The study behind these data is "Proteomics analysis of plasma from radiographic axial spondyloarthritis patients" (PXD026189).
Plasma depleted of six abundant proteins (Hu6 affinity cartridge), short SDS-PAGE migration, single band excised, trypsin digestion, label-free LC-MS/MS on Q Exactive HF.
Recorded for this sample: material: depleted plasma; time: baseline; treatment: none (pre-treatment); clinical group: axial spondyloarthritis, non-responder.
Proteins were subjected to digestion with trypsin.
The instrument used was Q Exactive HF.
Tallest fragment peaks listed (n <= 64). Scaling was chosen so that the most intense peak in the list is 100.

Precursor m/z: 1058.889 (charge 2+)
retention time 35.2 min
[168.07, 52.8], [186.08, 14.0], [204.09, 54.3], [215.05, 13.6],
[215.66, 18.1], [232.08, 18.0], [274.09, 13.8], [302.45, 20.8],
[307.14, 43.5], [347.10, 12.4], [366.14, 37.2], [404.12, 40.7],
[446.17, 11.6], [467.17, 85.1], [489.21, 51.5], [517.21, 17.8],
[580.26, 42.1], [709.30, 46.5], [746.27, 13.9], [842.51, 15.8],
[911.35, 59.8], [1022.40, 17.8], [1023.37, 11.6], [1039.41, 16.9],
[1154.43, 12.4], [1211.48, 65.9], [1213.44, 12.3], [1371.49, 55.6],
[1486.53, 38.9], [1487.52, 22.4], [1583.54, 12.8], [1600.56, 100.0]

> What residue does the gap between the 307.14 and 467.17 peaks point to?
gap=160.03; residue=cysteine (C) with carbamidomethylation; residue mass=160.03

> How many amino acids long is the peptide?
18 residues long.

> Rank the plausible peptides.
* AC(cam)DGINDC(cam)GDQSDELC(cam)C(cam)K, probability 99%

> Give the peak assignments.
y2 = 307.14, y3 = 467.17, y4 = 580.26, y5 = 709.30, y7 = 911.35, y8 = 1039.41, y9 = 1154.43, y10 = 1211.48, y11 = 1371.49, y12 = 1486.53, y13 = 1600.56, y17²⁺ = 1023.37, b2 = 232.08, b3 = 347.10, b4 = 404.12, b5 = 517.21, b7 = 746.27, y8-NH3 = 1022.40, y13-NH3 = 1583.54, a5 = 489.21, int. C(cam)DGI = 446.17